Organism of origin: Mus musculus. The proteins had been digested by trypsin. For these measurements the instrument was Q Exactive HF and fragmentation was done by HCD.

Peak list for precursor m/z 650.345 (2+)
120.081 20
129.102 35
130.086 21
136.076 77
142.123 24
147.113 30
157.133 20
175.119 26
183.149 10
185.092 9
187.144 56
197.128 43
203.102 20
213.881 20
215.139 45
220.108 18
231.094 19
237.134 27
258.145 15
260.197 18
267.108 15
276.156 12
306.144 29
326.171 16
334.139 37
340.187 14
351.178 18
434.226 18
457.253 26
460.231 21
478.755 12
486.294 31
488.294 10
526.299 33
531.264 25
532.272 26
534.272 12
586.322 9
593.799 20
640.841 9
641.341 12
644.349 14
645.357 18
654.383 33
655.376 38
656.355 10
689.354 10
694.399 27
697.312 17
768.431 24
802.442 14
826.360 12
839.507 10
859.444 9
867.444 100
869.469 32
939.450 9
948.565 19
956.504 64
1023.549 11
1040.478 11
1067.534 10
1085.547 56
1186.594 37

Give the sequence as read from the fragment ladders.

The neutral mass is 1298.675 Da for the 2+ precursor at m/z 650.345.

y ladder, read from the C-terminal end, beginning with water plus a proton (19.018):
y1 147.113: +128.095 = K
y2 260.197: +113.084 = L/I
y4 526.299: +266.102 = a gap that fits E + H (order open)
y6 768.431: +242.132 = a gap that fits E + L/I, or K + N (order open)
y7 869.469: +101.038 = T
y8 956.504: +87.035 = S
y9 1085.547: +129.043 = E
y10 1186.594: +101.047 = T
From the last y ion up to MH+: 113.09 = L/I

b ladder (N-terminus first), start = proton (1.007):
b2 215.139: +214.132 = a gap that fits L/I + T (order open)
b? 1040.478: +825.339 = an unread stretch
From the last b ion to the whole peptide (MH+, less water): 241.19 = a gap that fits K + L/I (order open)

Putting the steps together: LTEST(242.132 Da)(266.102 Da)LK. This is not a full sequence. I and L are not distinguished.

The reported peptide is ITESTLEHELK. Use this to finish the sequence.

242.132 Da is LE, whose residues add up to 242.127.
266.102 Da is HE, whose residues add up to 266.102.
Whole peptide: calculated 1298.672 Da, measured 1298.675.

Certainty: 0.99
What each peak is:
* 147.113 = y1
* 260.197 = y2
* 526.299 = y4
* 768.431 = y6
* 869.469 = y7
* 956.504 = y8
* 478.755 = y8²⁺
* 1085.547 = y9
* 1186.594 = y10
* 593.799 = y10²⁺
* 215.139 = b2
* 1040.478 = b9
* 129.102 = y1-H2O
* 130.086 = y1-NH3
* 1067.534 = y9-H2O
* 534.272 = y9-H2O²⁺
* 197.128 = b2-H2O
* 326.171 = b3-H2O
* 187.144 = a2
* 641.341 = precursor-H2O²⁺